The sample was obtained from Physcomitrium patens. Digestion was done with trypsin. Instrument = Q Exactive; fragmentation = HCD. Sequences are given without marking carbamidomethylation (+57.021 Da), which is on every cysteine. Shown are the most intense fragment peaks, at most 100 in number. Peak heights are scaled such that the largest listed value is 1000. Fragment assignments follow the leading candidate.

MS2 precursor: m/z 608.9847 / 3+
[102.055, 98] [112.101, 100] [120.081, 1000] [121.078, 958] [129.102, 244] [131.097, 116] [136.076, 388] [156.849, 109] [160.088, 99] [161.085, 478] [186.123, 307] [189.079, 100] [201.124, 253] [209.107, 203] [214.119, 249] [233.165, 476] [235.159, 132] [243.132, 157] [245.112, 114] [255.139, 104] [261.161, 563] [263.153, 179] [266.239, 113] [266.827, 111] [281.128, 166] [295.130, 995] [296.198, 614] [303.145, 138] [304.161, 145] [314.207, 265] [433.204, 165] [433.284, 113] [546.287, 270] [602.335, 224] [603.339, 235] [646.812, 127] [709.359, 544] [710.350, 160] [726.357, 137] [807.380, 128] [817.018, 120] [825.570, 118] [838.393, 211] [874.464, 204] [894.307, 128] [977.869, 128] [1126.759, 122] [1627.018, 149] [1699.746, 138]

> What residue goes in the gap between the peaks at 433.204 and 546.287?
The distance between the peaks is 113.083, which fits the residue mass of leucine or isoleucine (L/I), 113.084.

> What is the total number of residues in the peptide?
Residue count: 14.

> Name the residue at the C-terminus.
Arginine, written R.

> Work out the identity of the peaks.
102.055 [immonium E], 120.081 [immonium F], 136.076 [immonium Y], 233.165 [a(2)], 261.161 [b(2)], 304.161 [y(2)], 433.204 [y(3)], 546.287 [y(4)], 709.359 [y(5)], 726.357 [y(11) 2+], 838.393 [y(6)], 874.464 [b(7)]

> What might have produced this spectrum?
LFLKEDQLEYLEER (confidence 0.99)